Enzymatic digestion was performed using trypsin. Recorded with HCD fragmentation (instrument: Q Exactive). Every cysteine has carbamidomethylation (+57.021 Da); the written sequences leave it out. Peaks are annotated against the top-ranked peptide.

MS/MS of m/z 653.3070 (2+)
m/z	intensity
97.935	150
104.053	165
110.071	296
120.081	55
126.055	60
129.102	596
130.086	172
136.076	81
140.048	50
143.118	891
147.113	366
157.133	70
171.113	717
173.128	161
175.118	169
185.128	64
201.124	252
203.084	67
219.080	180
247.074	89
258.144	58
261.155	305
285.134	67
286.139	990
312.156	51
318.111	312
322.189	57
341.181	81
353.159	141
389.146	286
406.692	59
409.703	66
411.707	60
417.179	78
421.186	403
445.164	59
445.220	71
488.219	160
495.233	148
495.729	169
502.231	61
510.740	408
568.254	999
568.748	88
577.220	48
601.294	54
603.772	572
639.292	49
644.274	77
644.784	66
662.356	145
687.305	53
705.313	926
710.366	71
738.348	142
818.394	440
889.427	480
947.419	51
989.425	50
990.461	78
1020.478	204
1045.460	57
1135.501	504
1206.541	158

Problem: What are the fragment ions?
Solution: y1 = 147.113, y2 = 261.155, y3 = 421.186, y4 = 568.254, y5 = 705.313, y5^2+ = 353.159, y6 = 818.394, y6^2+ = 409.703, y7 = 889.427, y7^2+ = 445.220, y8 = 1020.478, y8^2+ = 510.740, y9 = 1135.501, y10 = 1206.541, y10^2+ = 603.772, b2 = 171.113, b3 = 286.139, b4 = 417.179, b5 = 488.219, b6 = 601.294, b9 = 1045.460, y1-H2O = 129.102, y1-NH3 = 130.086, y8-NH3^2+ = 502.231, a2 = 143.118, a3 = 258.144, int(AL-CO) = 157.133, int(AL) = 185.128, int(MA) = 203.084, int(DM-CO) = 219.080, int(DM) = 247.074, int(HF) = 285.134, int(ADM) = 318.111, int(ALH) = 322.189, int(ADMA) = 389.146, int(HFC) = 445.164, imm M = 104.053, imm H = 110.071, imm F = 120.081

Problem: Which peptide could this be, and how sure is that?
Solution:
  VADMALHFCNK | secure, 99%

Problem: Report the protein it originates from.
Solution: T-complex protein 1 subunit theta (NEMVEDRAFT_v1g244189, A7SBU6), residues 296 to 306.

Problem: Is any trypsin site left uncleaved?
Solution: There are none.